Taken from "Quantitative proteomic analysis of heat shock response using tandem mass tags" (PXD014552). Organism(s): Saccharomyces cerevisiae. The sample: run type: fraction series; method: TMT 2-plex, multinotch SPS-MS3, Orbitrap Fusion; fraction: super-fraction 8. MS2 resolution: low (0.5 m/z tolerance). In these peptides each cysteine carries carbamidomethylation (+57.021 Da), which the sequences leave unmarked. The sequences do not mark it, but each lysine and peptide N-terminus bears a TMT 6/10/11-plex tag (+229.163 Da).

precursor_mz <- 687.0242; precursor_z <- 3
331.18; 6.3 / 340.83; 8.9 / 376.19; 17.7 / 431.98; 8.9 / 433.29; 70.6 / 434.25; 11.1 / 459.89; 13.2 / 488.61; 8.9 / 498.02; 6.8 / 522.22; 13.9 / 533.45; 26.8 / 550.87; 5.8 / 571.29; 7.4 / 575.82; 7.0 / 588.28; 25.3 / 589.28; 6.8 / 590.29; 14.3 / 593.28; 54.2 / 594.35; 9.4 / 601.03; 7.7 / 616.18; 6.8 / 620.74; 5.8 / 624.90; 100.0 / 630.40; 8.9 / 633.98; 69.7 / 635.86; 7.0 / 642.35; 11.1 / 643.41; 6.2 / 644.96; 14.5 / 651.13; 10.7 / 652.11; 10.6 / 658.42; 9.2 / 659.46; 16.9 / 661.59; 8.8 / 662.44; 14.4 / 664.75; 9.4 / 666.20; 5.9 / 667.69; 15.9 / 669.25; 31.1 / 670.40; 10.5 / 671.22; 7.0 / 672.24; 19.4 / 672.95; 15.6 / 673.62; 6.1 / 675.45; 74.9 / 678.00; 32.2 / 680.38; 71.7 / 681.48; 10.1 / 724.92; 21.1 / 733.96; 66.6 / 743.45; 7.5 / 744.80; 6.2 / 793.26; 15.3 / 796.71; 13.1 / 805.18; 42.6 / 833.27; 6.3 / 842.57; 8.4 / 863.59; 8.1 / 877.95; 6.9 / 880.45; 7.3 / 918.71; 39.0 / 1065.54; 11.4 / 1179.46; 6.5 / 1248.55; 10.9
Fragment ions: 376.19 [y1] | 433.29 [y2] | 593.28 [y3] | 680.38 [y4] | 340.83 [y4++] | 793.26 [y5] | 880.45 [y6] | 498.02 [y7++] | 1065.54 [b7] | 533.45 [b7++] | 1179.46 [b8] | 590.29 [b8++] | 633.98 [b9++] | 733.96 [b11++] | 842.57 [b13++] | 658.42 [b4-H2O] | 1248.55 [b9-H2O] | 624.90 [b9-H2O++] | 724.92 [b11-H2O++] | 833.27 [b13-H2O++] | 805.18 [b5 or b12-H2O++] | 434.25 [y2 isotope] | 594.35 [y3 isotope] | 681.48 [y4 isotope]
Best match: MVESEIFNSLSCGK [almost certain]
Formula: C83[13C]8H149N19[15N]2O28S2 | Neutral mass: 2058.051 Da | Order not fixed by the main ion series: M1-F7